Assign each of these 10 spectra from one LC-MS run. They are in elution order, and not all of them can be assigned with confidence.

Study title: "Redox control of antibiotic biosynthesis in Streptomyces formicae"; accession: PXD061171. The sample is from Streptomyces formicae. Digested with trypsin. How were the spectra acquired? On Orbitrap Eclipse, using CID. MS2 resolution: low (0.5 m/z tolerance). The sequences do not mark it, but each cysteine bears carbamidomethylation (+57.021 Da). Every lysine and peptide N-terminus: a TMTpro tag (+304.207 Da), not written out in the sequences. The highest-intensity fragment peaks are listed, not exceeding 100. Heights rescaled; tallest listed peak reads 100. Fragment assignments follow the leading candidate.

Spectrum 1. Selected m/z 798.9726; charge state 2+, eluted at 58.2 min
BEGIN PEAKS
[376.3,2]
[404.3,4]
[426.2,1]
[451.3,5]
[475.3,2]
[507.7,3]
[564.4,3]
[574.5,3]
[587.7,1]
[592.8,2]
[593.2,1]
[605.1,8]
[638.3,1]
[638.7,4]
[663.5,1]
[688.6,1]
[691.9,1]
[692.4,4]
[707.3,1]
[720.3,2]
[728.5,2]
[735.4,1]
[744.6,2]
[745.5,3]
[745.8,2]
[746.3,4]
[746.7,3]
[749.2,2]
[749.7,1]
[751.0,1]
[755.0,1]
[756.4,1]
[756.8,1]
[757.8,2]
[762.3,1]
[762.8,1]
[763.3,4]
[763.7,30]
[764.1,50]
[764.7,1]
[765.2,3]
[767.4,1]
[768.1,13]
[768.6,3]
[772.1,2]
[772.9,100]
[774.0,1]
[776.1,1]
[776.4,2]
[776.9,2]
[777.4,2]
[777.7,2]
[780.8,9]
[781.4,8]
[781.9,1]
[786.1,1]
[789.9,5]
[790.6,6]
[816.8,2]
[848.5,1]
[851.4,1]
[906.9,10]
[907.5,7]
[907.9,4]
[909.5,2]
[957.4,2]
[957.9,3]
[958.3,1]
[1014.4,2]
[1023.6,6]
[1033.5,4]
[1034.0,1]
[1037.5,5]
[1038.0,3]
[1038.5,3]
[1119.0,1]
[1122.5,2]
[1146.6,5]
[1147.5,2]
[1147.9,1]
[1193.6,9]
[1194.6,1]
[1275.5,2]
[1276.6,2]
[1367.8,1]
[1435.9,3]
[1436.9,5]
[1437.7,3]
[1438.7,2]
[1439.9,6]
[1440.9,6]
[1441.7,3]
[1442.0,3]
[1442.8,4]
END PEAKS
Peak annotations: 451.3 = y1 +K; 564.4 = y2 +I; 692.4 = y3 +Q; 909.5 = y5 +CG; 1023.6 = y6 +N; 1193.6 = y8 +AV; 404.3 = b1 +V; 475.3 = b2 +A; 574.5 = b3 +V; 1033.5 = b7; 1146.6 = b8 +I; 376.3 = a1; 789.9 = precursor-H2O++; 1147.5 = b8 13C; 1194.6 = y8 13C
Best candidate: VAVNCGQIK
Reliability: 0.90
Alternative assignments: -

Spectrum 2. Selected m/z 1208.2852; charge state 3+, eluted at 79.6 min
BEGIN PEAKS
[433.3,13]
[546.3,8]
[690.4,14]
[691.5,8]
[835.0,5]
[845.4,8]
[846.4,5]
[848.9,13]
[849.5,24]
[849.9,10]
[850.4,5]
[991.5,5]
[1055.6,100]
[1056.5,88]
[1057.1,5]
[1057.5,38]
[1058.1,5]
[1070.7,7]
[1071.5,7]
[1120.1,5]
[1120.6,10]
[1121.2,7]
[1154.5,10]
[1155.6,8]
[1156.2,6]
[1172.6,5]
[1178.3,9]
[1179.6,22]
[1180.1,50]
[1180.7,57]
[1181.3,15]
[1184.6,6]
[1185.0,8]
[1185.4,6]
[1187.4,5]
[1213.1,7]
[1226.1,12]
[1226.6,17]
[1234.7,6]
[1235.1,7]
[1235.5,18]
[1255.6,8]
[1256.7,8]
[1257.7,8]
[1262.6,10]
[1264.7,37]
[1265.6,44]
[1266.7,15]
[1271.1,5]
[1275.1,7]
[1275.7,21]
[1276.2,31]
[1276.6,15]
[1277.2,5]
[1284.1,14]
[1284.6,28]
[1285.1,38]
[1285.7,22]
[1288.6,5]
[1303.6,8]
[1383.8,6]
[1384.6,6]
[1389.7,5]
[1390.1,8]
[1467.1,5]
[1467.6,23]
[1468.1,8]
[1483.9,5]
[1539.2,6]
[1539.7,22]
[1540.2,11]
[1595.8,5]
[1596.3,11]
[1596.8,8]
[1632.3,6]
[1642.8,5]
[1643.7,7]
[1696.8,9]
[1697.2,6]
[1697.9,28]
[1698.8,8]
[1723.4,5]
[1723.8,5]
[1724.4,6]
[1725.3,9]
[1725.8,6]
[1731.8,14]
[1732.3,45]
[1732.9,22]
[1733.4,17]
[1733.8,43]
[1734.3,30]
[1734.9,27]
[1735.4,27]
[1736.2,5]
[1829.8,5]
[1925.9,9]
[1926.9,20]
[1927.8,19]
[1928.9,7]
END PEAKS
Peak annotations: 845.4 = y6; 1055.6 = y8 +PL; 1154.5 = y9 +V; 1255.6 = y10 +T; 1383.8 = y11 +Q; 1642.8 = y13 +CV; 1925.9 = y16 +PGE; 1180.1 = y17++ +K; 433.3 = b1 +Q; 546.3 = b2 +I; 690.4 = b4 +GS; 1264.7 = b9; 1696.8 = b10 +K; 849.5 = b10++; 1070.7 = b14++; 1120.1 = b15++ +V; 1234.7 = b17++ +QT; 1284.6 = b18++ +V; 1468.1 = b22++; 1724.4 = b25++ +YYW; 1226.1 = b17-NH3++ or b17-H2O++; 691.5 = b4 13C; 846.4 = y6 13C; 1155.6 = y9 13C; 1256.7 = y10 13C; 1384.6 = y11 13C
Best candidate: QIGSPCTTDKPGECVQTVPLGTYYWR selected as M+1
Reliability: 0.80
Alternative assignments: QIGSPCTTDKPGECVQ(deam)TVPLGTYYWR (0.20)
A deamidated peptide is hard to tell from a heavier isotope of the unmodified one.

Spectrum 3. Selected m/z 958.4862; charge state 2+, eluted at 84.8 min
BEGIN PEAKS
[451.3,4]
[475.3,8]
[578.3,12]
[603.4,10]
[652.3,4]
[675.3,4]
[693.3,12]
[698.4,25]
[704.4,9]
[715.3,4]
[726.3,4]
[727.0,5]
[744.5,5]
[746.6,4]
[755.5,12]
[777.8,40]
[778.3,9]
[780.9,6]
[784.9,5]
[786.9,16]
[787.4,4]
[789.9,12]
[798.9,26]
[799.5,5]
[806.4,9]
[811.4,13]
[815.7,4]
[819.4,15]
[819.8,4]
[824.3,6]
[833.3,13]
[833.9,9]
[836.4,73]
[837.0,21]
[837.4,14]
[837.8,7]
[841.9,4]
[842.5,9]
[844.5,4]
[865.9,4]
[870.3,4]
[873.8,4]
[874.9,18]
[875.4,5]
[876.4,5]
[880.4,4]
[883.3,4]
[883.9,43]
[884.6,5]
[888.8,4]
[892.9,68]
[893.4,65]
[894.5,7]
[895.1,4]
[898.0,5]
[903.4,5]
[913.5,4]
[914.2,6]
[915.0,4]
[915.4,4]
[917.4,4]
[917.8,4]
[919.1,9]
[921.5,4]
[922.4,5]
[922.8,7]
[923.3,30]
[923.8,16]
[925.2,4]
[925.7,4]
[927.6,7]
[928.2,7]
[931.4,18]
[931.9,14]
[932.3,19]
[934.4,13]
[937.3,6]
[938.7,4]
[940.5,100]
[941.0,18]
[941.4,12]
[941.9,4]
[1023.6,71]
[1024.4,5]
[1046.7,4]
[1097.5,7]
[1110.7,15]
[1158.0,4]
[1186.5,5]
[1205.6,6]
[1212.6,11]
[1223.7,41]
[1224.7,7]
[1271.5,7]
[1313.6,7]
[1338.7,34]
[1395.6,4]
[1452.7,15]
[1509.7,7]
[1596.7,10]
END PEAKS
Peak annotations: 578.3 = y7; 693.3 = y8 +D; 806.4 = y9 +L; 893.4 = y10 +S; 1097.5 = y12 +GF; 1212.6 = y13 +D; 1313.6 = y14 +T; 475.3 = b2 +GL; 603.4 = b4 +GA; 704.4 = b5 +T; 819.4 = b6 +D; 876.4 = b7 +G; 1023.6 = b8 +F; 1110.7 = b9 +S; 1223.7 = b10 +L; 1338.7 = b11 +D; 1395.6 = b12 +G; 1452.7 = b13 +G; 1509.7 = b14 +G; 1596.7 = b15 +S; 675.3 = y8-H2O; 875.4 = y10-H2O; 1205.6 = b10-H2O; 894.5 = y10 13C; 1024.4 = b8 13C; 1224.7 = b10 13C
Best candidate: GLGATDGFSLDGGGSSTL
Reliability: 0.99
Alternative assignments: -

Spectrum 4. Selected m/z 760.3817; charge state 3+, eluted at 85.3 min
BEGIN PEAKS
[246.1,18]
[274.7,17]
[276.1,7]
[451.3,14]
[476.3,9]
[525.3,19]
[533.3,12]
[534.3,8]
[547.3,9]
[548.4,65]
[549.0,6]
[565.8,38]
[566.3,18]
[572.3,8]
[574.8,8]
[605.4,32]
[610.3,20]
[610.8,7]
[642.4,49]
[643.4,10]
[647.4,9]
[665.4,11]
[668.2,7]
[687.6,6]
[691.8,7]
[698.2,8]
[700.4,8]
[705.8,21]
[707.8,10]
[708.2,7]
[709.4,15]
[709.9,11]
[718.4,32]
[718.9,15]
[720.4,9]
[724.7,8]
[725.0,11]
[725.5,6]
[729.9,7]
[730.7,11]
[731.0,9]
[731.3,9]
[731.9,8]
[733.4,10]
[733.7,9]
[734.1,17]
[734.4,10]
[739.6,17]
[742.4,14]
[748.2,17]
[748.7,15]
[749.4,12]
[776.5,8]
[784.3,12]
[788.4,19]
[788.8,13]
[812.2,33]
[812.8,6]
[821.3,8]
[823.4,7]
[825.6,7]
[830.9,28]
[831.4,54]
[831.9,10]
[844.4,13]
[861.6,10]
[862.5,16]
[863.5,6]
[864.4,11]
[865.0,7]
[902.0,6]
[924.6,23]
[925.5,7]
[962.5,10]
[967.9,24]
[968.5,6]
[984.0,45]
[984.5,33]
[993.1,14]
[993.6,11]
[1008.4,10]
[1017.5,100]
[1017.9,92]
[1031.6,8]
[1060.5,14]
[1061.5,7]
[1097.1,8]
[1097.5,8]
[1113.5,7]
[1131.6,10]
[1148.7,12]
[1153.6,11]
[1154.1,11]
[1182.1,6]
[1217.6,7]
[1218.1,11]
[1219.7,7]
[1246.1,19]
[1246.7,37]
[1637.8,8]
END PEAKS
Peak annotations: 246.1 = y2 +RA; 642.4 = y6; 844.4 = y8 +SD; 1060.5 = y10 +DT; 1131.6 = y11 +A; 566.3 = y11++; 548.4 = b2 +WG; 647.4 = b3 +V; 776.5 = b4 +E; 962.5 = b5 +W; 1148.7 = b7 +SV; 1219.7 = b8 +A; 718.4 = b10++ +DT; 1637.8 = b12 +SD; 967.9 = b15++ +PEA; 1017.5 = b16++ +V; 1113.5 = y11-H2O; 1031.6 = b6-H2O; 709.4 = b10-H2O++; 643.4 = y6 13C; 1061.5 = y10 13C
Best candidate: WGVEWSVADTSDPEAVRA
Reliability: 0.90
Alternative assignments: -

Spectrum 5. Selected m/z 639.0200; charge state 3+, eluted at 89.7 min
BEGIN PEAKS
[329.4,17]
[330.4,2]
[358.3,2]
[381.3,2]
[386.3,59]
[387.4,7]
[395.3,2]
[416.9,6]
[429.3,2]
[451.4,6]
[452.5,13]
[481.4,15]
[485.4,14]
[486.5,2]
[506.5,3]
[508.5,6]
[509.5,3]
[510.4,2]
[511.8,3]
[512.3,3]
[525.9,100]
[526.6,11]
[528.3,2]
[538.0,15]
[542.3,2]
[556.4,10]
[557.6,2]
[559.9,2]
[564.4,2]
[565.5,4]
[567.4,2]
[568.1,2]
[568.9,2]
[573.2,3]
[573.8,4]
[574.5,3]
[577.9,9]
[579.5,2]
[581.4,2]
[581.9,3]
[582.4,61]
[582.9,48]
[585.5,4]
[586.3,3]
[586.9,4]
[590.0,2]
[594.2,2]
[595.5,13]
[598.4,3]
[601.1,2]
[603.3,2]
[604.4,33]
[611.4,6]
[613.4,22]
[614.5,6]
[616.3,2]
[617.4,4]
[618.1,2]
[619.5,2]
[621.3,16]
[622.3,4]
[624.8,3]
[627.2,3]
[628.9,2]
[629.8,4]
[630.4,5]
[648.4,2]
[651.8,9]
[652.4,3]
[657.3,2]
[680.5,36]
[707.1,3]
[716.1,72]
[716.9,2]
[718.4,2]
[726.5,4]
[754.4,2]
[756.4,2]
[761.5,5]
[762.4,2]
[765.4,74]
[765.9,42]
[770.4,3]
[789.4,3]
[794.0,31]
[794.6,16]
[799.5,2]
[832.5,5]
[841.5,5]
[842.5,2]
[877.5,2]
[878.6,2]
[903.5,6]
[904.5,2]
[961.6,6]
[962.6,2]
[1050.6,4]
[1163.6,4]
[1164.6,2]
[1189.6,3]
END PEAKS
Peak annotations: 329.4 = y3 +PGR; 386.3 = y4 +G; 485.4 = y5 +V; 556.4 = y6 +A; 613.4 = y7 +G; 726.5 = y8 +L; 841.5 = y9 +D; 577.9 = y12++ +AEL; 761.5 = b4; 832.5 = b5 +A; 961.6 = b6 +E; 481.4 = b6++; 538.0 = b7++ +L; 1189.6 = b8 +D; 595.5 = b8++; 651.8 = b9++ +L; 680.5 = b10++ +G; 716.1 = b11++ +A; 765.4 = b12++ +V; 794.0 = b13++ +G; 387.4 = y4 13C; 486.5 = y5 13C; 614.5 = y7 13C; 762.4 = b4 13C; 842.5 = y9 13C; 962.6 = b6 13C
Best candidate: DIDLAELDLGAVGPGR
Reliability: 0.90
Alternative assignments: -

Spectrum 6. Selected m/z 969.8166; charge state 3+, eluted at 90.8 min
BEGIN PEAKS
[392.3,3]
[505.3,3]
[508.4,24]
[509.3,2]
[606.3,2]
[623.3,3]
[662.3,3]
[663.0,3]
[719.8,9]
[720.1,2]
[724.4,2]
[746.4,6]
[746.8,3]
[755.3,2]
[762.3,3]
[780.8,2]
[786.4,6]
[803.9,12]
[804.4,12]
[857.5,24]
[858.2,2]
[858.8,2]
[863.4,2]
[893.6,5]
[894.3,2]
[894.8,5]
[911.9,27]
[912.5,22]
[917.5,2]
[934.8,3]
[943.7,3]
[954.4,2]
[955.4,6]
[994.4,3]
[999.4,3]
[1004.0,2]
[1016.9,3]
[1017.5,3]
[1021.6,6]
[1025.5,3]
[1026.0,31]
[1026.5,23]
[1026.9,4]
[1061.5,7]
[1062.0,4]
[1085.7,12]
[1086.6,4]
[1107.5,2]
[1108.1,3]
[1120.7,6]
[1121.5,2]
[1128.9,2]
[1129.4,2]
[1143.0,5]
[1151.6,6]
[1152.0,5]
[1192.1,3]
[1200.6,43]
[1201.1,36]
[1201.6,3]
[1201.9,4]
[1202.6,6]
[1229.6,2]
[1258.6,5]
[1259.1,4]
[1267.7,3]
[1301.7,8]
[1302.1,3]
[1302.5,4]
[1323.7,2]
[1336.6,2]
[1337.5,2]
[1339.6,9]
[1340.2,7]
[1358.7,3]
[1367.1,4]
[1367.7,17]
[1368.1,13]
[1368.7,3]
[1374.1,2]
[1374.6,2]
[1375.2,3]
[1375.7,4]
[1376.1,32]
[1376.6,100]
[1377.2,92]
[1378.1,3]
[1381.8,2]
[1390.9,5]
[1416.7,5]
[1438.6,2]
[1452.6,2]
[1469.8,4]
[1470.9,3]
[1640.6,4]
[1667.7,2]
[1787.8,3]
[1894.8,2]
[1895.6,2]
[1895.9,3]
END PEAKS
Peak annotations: 508.4 = y2 +GK; 623.3 = y3 +D; 786.4 = y4 +Y; 857.5 = y5 +A; 1085.7 = y7 +LD; 1200.6 = y8 +D; 1301.7 = y9 +T; 1438.6 = y10 +D(na); 719.8 = y10++; 1640.6 = y12 +SD; 1787.8 = y13 +F; 1108.1 = y17++; 1151.6 = y18++ +S; 1258.6 = y20++ +LT; 392.3 = b1 +S; 505.3 = b2 +L; 893.6 = b6; 1021.6 = b7 +Q; 1120.7 = b8 +V; 1267.7 = b9 +F; 1469.8 = b11 +SD; 804.4 = b12++ +D(na); 911.9 = b14++ +TD; 1026.0 = b16++ +LD; 1061.5 = b17++ +A; 954.4 = y6-H2O; 509.3 = y2 13C; 1086.6 = y7 13C; 1121.5 = b8 13C; 1470.9 = b11 13C
Best candidate: SLTSSIQVFSDDTDLDAYDGK, carrying a sodium ion in place of a proton (+21.982 Da) at an undetermined site
Reliability: 0.90
Alternative assignments: -

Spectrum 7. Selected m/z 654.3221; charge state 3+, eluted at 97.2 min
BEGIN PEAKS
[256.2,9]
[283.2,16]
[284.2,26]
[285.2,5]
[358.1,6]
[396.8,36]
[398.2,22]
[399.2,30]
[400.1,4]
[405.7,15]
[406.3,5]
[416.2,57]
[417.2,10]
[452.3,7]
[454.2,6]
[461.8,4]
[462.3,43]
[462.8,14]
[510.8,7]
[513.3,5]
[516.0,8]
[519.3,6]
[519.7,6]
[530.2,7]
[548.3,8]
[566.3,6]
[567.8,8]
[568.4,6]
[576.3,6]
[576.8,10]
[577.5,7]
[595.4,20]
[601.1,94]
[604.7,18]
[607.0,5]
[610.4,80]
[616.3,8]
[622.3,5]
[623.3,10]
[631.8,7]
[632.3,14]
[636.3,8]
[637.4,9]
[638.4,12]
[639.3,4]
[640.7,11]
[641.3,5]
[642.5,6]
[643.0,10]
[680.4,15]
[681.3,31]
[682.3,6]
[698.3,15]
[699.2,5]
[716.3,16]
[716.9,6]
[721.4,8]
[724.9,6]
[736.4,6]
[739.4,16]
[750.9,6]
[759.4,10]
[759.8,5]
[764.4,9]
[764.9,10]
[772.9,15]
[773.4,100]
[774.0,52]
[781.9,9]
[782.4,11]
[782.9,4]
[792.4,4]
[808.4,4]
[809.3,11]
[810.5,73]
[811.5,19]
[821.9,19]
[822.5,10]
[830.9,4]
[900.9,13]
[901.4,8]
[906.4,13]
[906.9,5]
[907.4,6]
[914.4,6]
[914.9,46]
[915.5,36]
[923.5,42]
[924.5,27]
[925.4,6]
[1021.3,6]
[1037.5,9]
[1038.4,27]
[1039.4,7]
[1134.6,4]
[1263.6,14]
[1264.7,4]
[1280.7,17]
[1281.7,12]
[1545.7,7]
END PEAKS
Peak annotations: 416.2 = y3 +PWN; 530.2 = y4 +N; 698.3 = y6 +PA; 809.3 = y7 +Q(-nh3); 1038.4 = y9 +ND; 452.3 = b1 +F; 638.4 = b2 +W; 739.4 = b3 +T; 810.5 = b4 +A; 923.5 = b5 +I; 462.3 = b5++; 1037.5 = b6 +N; 576.8 = b7++ +D; 1263.6 = b8 +Q(-nh3); 632.3 = b8++; 716.3 = b10++ +PA; 1545.7 = b11 +N; 773.4 = b11++; 821.9 = b12++ +P; 914.9 = b13++ +W; 398.2 = y3-H2O; 399.2 = y3-NH3; 513.3 = y4-NH3; 721.4 = b3-H2O; 623.3 = b8-H2O++; 764.4 = b11-H2O++; 610.4 = a2; 681.3 = b9++ or y6-NH3; 400.1 = y3-NH3 13C; 417.2 = y3 13C; 639.3 = b2 13C; 699.2 = y6 13C; 811.5 = b4 13C; 1039.4 = y9 13C; 1264.7 = b8 13C
Best candidate: FWTAINDQ(-nh3)PANPWN
Reliability: 0.70
Alternative assignments: -

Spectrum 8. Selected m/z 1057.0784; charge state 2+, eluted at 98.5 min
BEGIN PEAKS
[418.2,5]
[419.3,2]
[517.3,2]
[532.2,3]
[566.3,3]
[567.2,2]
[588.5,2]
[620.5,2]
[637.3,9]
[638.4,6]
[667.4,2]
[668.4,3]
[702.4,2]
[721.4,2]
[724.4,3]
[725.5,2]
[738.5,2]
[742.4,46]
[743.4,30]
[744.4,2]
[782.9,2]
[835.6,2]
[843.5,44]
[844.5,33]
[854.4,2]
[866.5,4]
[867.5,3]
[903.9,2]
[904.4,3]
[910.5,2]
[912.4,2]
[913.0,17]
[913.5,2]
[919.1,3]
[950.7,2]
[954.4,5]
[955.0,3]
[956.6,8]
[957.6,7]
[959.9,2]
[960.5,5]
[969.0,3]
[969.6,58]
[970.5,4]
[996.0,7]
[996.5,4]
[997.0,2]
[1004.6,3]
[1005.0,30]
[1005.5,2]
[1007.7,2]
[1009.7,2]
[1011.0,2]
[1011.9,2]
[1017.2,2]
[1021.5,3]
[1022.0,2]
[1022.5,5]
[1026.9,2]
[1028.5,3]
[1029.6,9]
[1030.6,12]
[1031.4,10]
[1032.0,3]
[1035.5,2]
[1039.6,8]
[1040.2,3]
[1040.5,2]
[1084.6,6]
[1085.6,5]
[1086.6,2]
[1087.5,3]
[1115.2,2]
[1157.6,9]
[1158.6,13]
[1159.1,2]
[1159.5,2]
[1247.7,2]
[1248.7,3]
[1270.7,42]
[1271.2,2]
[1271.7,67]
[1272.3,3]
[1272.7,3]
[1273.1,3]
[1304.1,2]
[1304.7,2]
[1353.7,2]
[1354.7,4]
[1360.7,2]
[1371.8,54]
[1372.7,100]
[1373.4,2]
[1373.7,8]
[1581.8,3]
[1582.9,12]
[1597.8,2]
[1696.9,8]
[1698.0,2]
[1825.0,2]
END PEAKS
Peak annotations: 532.2 = y5; 742.4 = y7 +PI; 843.5 = y8 +T; 956.6 = y9 +L; 1084.6 = y11 +GA; 588.5 = b3 +IVA; 866.5 = b5 +DY; 1029.6 = b6 +Y; 1086.6 = b7 +G; 1157.6 = b8 +A; 1270.7 = b9 +L; 1371.8 = b10 +T; 1581.8 = b12 +PI; 724.4 = y7-H2O; 1009.7 = y10-H2O; 1353.7 = b10-H2O; 867.5 = b5 13C
Best candidate: IVADYYGALTPINQLAS
Reliability: 0.99
Alternative assignments: -

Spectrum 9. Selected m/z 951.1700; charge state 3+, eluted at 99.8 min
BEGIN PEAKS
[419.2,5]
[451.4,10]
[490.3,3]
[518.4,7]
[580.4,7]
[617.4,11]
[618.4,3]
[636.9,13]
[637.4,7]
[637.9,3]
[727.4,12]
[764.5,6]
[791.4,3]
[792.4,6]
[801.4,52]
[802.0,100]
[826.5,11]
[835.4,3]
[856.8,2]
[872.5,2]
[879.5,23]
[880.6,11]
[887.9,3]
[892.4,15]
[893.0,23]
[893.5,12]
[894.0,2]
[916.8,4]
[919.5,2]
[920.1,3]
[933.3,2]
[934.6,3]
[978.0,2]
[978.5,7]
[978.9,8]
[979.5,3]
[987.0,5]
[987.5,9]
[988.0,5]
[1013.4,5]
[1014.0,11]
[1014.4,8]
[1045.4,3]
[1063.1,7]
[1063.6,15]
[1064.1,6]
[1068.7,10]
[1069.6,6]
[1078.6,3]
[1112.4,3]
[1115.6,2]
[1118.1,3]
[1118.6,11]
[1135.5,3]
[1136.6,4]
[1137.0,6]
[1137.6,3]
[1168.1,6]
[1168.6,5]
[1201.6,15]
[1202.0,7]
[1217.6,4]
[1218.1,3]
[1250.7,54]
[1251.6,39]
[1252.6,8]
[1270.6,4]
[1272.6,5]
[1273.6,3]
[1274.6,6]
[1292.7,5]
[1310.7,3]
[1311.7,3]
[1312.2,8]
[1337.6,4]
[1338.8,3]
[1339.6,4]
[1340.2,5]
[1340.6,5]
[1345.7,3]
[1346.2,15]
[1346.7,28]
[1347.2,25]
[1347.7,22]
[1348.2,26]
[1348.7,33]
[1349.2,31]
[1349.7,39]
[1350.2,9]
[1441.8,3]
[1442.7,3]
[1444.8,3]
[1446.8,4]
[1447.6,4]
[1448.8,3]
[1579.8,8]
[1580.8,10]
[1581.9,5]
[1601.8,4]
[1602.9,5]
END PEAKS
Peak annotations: 451.4 = y1 +K; 580.4 = y2 +E; 727.4 = y3 +F; 826.5 = y4 +V; 1068.7 = y6 +IE; 1292.7 = y8 +SD(na); 1601.8 = y11 +PVL; 801.4 = y11++; 987.5 = y15++; 1118.1 = y17++ +FD; 419.2 = b1 +N; 518.4 = b2 +V; 617.4 = b3 +V; 764.5 = b4 +F; 879.5 = b5 +D; 1078.6 = b7 +QA; 1135.5 = b8 +G; 1250.7 = b9 +D; 1446.8 = b11 +PV; 892.4 = b14++ +LSD(na); 1014.0 = b16++ +IE; 1063.1 = b17++ +V; 1136.6 = b18++ +F; 1201.6 = b19++ +E; 1274.6 = y8-H2O; 618.4 = b3 13C; 880.6 = b5 13C; 1069.6 = y6 13C; 1251.6 = b9 13C; 1447.6 = b11 13C
Best candidate: NVVFDQAGDPVLSDIEVFEK and a sodium ion in place of a proton (+21.982 Da), position not fixed by the fragments
Reliability: 0.90
Alternative assignments: -

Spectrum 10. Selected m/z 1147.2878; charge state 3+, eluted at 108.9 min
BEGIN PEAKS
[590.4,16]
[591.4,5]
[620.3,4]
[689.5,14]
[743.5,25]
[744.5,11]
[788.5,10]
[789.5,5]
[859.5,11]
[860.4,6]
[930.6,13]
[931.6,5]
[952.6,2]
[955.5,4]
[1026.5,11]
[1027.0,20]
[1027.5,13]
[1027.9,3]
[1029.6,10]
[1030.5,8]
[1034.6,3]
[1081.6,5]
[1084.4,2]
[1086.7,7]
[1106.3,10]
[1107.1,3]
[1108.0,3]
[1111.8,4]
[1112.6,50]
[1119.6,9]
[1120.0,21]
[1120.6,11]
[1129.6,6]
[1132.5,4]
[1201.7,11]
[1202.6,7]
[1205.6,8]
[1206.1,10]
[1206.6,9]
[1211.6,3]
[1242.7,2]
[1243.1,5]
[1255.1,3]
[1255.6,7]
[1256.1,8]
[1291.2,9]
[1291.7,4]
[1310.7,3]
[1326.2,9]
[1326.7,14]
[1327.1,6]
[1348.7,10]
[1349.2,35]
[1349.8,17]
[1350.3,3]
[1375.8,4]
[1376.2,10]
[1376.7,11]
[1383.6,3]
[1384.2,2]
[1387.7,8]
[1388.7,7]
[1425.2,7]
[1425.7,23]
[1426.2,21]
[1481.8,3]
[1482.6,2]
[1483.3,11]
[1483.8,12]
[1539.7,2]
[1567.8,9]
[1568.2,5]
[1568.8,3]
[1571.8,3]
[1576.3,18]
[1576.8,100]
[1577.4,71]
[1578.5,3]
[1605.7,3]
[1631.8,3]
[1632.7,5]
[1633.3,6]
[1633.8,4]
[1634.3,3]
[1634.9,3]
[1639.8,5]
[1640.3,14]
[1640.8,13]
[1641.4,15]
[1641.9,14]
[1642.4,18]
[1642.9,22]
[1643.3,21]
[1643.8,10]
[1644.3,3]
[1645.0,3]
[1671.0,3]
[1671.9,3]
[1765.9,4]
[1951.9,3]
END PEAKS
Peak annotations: 743.5 = y7; 955.5 = y9 +PD; 1111.8 = y10 +R; 620.3 = y11++ +Q; 1084.4 = y20++; 1120.0 = y21++ +A; 1205.6 = y23++ +GD; 1255.1 = y24++ +V; 1326.2 = y26++ +AA; 590.4 = b3 +GLD; 689.5 = b4 +V; 788.5 = b5 +V; 859.5 = b6 +A; 930.6 = b7 +A; 1029.6 = b8 +V; 1086.7 = b9 +G; 1201.7 = b10 +D; 1387.7 = b12 +AD; 1571.8 = b14 +AL; 1671.0 = b15 +V; 1242.7 = b22++; 1348.7 = b24++ +PD; 1384.2 = b25++ +A; 1576.8 = b29++; 1291.2 = b23++ or y25++; 591.4 = b3 13C; 744.5 = y7 13C; 789.5 = b5 13C; 860.4 = b6 13C; 931.6 = b7 13C; 1202.6 = b10 13C; 1388.7 = b12 13C; 1671.9 = b15 13C
Best candidate: GLDVVAAVGDADALVTAVEEQRPDAVVADIR selected as M+1
Reliability: 0.50
Alternative assignments: GLDVVAAVGDADALVTAVEEQ(deam)RPDAVVADIR (0.45)
A deamidated peptide is hard to tell from a heavier isotope of the unmodified one.